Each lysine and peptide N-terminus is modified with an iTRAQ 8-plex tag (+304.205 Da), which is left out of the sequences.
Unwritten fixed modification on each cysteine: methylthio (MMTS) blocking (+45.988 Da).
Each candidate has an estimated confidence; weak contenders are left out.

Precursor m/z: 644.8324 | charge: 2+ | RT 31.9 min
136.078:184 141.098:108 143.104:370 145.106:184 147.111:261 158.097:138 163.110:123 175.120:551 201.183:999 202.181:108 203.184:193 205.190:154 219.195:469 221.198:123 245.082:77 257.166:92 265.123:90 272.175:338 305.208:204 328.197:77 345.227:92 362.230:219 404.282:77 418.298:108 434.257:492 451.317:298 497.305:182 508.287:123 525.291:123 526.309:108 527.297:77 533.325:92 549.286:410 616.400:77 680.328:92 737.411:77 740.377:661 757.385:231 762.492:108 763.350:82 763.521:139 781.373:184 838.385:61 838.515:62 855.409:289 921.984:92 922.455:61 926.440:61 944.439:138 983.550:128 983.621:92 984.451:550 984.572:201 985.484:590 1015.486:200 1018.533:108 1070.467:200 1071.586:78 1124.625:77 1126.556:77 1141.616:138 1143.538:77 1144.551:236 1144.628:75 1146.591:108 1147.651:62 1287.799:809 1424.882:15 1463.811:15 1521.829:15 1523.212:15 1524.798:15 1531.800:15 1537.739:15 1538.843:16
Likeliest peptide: EDMTYAVR, 99%
Formula: C48[13C]7H89N14[15N]O18S | Explained intensity: 26% | Backbone bonds with an ion: 7 of 7 | Protein's organism: Homo sapiens | Observed mass: 1287.650 Da | Order not shown by the fragments: none
Peak assignments: Imm-Y (136.078); y1 (175.120); y3-17 (328.197); y3 (345.227); b1 (434.257); y4 (508.287); b2 (549.286); b3 (680.328); y6 (740.377); b4 (781.373); y7-17 (838.385); y7 (855.409); b5 (944.439); b6 (1015.486)

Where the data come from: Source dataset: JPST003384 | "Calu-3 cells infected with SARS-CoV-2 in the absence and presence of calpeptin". Sample origin: Homo sapiens. Recorded for this sample: strain: Calu-3; material: cells. Protease: trypsin. What were the spectra measured on? TripleTOF 5600.